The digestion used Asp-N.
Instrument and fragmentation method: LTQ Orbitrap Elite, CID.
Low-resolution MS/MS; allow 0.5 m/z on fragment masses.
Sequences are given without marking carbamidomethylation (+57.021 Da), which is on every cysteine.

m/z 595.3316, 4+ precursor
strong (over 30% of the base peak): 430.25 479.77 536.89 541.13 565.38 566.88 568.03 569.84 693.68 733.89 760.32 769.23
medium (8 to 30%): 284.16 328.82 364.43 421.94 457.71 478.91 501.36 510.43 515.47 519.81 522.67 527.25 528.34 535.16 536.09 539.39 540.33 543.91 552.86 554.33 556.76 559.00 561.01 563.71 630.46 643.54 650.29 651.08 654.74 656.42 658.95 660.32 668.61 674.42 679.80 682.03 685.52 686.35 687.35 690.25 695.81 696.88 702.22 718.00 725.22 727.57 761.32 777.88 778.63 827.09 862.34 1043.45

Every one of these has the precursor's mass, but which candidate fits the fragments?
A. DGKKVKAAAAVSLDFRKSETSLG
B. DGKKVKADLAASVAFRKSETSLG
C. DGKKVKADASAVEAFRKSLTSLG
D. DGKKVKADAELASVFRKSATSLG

Result: C, DGKKVKADASAVEAFRKSLTSLG. Matched b and y ions stand at 14 for A, 12 for B, 20 for C and 14 for D.

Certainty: 99%
Fragment matches:
  284.16 b3-NH3
  328.82 b6(2+)
  364.43 b7(2+)
  421.94 b8(2+)
  528.34 b5
  650.29 b13(2+)
  654.74 y12(2+)
  656.42 b6
  690.25 y13(2+)
  693.68 y20(3+)
  727.57 b7
  733.89 y14(2+)
  769.23 y15(2+)
  862.34 y17(2+)